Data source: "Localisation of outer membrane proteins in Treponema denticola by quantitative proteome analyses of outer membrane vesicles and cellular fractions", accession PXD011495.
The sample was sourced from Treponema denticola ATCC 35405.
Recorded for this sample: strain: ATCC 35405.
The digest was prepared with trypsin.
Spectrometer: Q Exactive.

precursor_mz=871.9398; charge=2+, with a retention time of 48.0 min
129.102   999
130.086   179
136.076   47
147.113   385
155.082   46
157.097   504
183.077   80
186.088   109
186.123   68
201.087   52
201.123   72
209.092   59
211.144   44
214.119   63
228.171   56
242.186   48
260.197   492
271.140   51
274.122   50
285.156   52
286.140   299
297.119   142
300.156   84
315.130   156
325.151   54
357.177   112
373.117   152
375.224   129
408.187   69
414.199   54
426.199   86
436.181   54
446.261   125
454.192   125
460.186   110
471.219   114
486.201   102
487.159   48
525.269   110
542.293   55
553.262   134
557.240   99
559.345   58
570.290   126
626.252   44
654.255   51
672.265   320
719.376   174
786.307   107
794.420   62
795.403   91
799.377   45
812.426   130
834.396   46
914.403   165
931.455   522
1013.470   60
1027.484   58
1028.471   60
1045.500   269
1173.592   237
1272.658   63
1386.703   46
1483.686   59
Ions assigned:
147.113  y1 +K
260.197  y2 +I
375.224  y3 +D
446.261  y4 +A
559.345  y5 +L
719.376  y6 +C[+57.0215]
834.396  y7 +D
931.455  y8 +P
1045.500  y9 +N
1173.592  y10 +K
1272.658  y11 +V
1386.703  y12 +N
157.097  b2 +GV
286.140  b3 +E
357.177  b4 +A
471.219  b5 +N
570.290  b6 +V
812.426  b8 +KN
1483.686  b14
130.086  y1-NH3
242.186  y2-H2O
1027.484  y9-H2O
1028.471  y9-NH3
454.192  b5-NH3
553.262  b6-NH3
794.420  b8-H2O
795.403  b8-NH3
129.102  a2
542.293  a6
183.077  int. EA-H2O
186.088  int. AN
186.123  int. NV-CO
201.087  int. EA
214.119  int. NV
228.171  int. VK
274.122  int. C[+57.0215]L
285.156  int. ANV
297.119  int. EAN-H2O
300.156  int. VEA
315.130  int. EAN
373.117  int. PDC[+57.0215]
414.199  int. VEAN
460.186  int. DC[+57.0215]LA
486.201  int. PDC[+57.0215]L
487.159  int. NPDC[+57.0215]
557.240  int. PDC[+57.0215]LA
672.265  int. PDC[+57.0215]LAD
Peptide: GVEANVKNPDC[+57.0215]LADIK
Match probability: 99%
Mods: carbamidomethylation on C11
Formula: C73H123N21O26S
Mass error: -1.1 ppm
Cleavages seen: 14 of 15
Precursor neutral mass: 1741.865 Da
Residues whose order the peaks leave open: G1-V2